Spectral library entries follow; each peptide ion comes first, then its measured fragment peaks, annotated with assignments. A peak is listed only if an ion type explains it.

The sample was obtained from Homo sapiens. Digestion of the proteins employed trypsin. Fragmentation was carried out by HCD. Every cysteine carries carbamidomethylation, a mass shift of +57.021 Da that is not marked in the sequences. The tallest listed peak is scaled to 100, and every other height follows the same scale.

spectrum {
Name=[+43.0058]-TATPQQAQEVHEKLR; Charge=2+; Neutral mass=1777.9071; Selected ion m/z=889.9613
# mz,Relative [%],label
1462.776,87,y12
1445.752,12,y12-NH3
1365.732,16,y11
1348.701,8,y11-NH3
1237.671,42,y10
1220.648,18,y10-NH3
1109.605,60,y9
1038.566,39,y8
1021.544,4,y8-NH3
910.512,31,y7
773.911,7,y13-NH3^2
732.393,100,y12^2 isotope
731.892,94,y12^2
723.384,18,y12-NH3^2
682.404,45,y5
682.310,4,b12^2
675.356,18,y11-NH3^2 isotope
674.857,18,y11-NH3^2
674.363,4,y11-H2O^2
619.342,7,y10^2
610.826,16,y10-NH3^2
553.276,8,internal PQQAQ
545.341,21,y4
425.213,18,internal PQQA
416.299,28,y3
354.177,51,internal PQQ
317.145,20,b3
299.135,14,b3-H2O
289.150,11,a3
288.203,18,y2
226.119,71,internal PQ
216.098,19,b2
198.124,13,internal PQ-CO
198.087,98,b2-H2O
175.119,45,y1
173.093,21,internal AT
155.081,4,internal AT-H2O
145.097,17,internal AT-CO
145.060,10,b1
}
Certainty: very high

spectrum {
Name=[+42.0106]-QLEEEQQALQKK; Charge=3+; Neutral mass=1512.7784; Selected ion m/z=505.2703
# mz,Relative [%],label
972.566,17,y8
715.450,62,y6
698.430,22,y6-NH3
672.369,32,y11^2
671.297,22,b5
653.289,14,b5-H2O
615.820,100,y10^2
607.314,73,y10-NH3^2
606.818,65,y10-H2O^2
587.388,91,y5
551.297,35,y9^2
524.240,15,b4-H2O
516.351,57,y4
499.603,17,precursor-H2O^3 isotope
499.264,14,precursor-H2O^3
486.780,21,y8^2
422.259,16,y7^2
413.743,27,y7-NH3^2
403.267,38,y3
349.717,14,y6-NH3^2
284.160,24,b2
275.208,56,y2
267.135,37,b2-NH3
259.094,32,internal EE
257.125,14,internal QQ
256.167,45,a2
241.082,27,internal EE-H2O
231.098,31,internal EE-CO
147.113,53,y1
143.082,47,a1
130.086,21,y1-NH3
129.103,71,y1-H2O
102.055,84,immonium E
101.071,80,immonium Q
}
Certainty: very high

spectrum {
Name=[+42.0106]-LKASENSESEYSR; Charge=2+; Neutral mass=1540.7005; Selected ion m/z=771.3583
# mz,Relative [%],label
1258.518,100,y11
1241.495,8,y11-NH3
1240.507,6,y11-H2O
1187.479,47,y10
1100.457,14,y9
971.400,20,y8
857.369,13,y7
762.842,6,precursor-NH3^2
753.304,3,y6-NH3
641.286,15,y5
554.261,2,y4
425.213,8,y3
355.233,21,b3
284.196,55,b2
267.169,7,b2-NH3
262.150,23,y2
175.119,11,y1
}
Certainty: high
Other contenders: LK[+42.0106]ASENSESEYSR, very low

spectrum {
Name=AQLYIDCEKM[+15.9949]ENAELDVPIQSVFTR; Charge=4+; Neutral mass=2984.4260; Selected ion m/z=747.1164
# mz,Relative [%],label
970.425,14,b16^2
947.531,100,y8
856.367,11,b14^2
850.478,16,y7
847.857,4,b14-NH3^2
791.847,11,b13^2
783.340,5,b13-NH3^2
756.324,6,b12^2
737.393,54,y6
719.382,4,y6-H2O
609.335,34,y5
589.333,7,b5
522.301,6,y4
476.250,7,b4
474.269,40,y8^2
465.758,4,y8-NH3^2
423.235,12,y3
360.194,6,y6-H2O^2
339.202,8,internal PIQ
313.187,23,b3
277.154,6,internal LY
249.160,5,internal LY-CO
242.150,17,internal QL
229.118,5,internal ID
211.144,8,internal PI
200.103,32,b2
183.149,15,internal PI-CO
183.076,8,b2-NH3
}
Certainty: very high